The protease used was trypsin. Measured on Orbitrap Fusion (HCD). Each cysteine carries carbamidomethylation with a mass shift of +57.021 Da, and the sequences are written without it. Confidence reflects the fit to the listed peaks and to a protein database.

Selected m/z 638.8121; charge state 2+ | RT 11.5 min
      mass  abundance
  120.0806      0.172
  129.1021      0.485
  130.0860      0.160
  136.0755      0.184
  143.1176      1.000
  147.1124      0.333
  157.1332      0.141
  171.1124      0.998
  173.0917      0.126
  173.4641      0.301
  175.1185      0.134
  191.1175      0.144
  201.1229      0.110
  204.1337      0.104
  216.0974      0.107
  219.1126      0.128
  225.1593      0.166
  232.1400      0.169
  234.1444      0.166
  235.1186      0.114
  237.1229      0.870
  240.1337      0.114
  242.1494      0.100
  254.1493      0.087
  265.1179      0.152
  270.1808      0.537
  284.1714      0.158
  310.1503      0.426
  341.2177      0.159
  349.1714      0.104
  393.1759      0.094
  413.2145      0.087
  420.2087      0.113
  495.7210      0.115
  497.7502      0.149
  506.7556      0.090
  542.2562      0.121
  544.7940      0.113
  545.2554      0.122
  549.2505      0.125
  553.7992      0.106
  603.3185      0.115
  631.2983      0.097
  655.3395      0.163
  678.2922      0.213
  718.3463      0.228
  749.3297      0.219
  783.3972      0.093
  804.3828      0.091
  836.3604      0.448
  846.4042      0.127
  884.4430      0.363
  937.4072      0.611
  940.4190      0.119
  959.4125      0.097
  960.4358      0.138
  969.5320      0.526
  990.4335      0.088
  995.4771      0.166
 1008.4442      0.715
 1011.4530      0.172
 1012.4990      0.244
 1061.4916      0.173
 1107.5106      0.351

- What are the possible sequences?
  - TYQTQLEEHK | almost certain

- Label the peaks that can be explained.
  147.1124,y1+
284.1714,y2+
413.2145,y3+
542.2562,y4+
655.3395,y5+
783.3972,y6+
884.4430,y7+
1012.4990,y8+
506.7556,y8++
265.1179,b2+
393.1759,b3+
129.1021,y1-H2O+
130.0860,y1-NH3+
995.4771,y8-NH3+
497.7502,y8-H2O++
846.4042,b7-H2O+
237.1229,a2+
136.0755,Imm-Y

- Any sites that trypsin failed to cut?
  Missed cleavages: none.

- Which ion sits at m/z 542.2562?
  The peak at m/z 542.2562 is assigned to y4+, which represents the last 4 residues (EEHK), charge 1+.

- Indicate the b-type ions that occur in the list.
  b2 and b3.